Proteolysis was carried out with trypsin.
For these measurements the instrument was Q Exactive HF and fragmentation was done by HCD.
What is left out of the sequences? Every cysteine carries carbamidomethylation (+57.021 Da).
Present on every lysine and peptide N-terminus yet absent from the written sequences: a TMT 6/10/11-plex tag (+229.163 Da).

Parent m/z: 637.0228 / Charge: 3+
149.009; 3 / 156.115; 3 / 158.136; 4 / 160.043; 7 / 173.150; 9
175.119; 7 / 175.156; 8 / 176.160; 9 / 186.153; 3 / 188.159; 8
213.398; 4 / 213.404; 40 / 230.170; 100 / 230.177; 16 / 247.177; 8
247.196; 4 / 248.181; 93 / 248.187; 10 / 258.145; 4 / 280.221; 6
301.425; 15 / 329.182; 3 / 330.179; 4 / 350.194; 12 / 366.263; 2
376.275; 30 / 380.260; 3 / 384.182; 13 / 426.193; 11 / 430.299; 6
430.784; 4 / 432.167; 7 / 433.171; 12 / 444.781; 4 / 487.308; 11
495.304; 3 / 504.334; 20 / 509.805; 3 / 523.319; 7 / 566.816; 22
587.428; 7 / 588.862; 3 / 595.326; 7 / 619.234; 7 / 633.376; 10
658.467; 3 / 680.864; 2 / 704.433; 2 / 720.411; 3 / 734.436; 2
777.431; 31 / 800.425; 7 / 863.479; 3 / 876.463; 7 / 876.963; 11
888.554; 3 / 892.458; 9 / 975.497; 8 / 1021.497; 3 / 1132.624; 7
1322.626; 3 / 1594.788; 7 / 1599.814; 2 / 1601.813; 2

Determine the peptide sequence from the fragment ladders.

Precursor (3+) at m/z 637.0228: neutral mass 1908.047 Da.

y ladder, read from the C-terminal end, beginning with water plus a proton (19.018):
y1 376.275: +357.257 = K(+229.16)
y2 504.334: +128.059 = Q
y3 633.376: +129.042 = E
y4 720.411: +87.035 = S
y5 777.431: +57.020 = G
y6 892.458: +115.027 = D
y7 1021.497: +129.039 = E
y(n) 1322.626: +301.129 = an unassigned stretch
Difference between MH+ and the last y ion: 586.43 = K(+229.16) with the terminal +229.16

b ladder (N-terminus first), start = proton (1.007):
b1 587.428: +586.421 = K(+229.16) with the terminal +229.16
b2 658.467: +71.039 = A
b4 888.554: +230.087 = tentatively E + T, order unknown
b6 1132.624: +244.070 = tentatively D + E, or M(+15.99) + P, order unknown

Sequence with mass gaps: KA{230.087}EDGSEQK.

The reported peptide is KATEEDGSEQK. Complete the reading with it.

230.087: TE, 230.090 by calculation
Calculated mass 1908.041 Da; observed 1908.047 Da.

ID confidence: 0.99
Fragment ions: {"376.28": "y1", "504.33": "y2", "633.38": "y3", "720.41": "y4", "777.43": "y5", "892.46": "y6", "1021.50": "y7", "1322.63": "y10", "587.43": "b1", "658.47": "b2", "380.26": "b3 2+", "888.55": "b4", "444.78": "b4 2+", "1132.62": "b6", "566.82": "b6 2+", "595.33": "b7 2+", "487.31": "y2-NH3", "230.17": "whole tag"}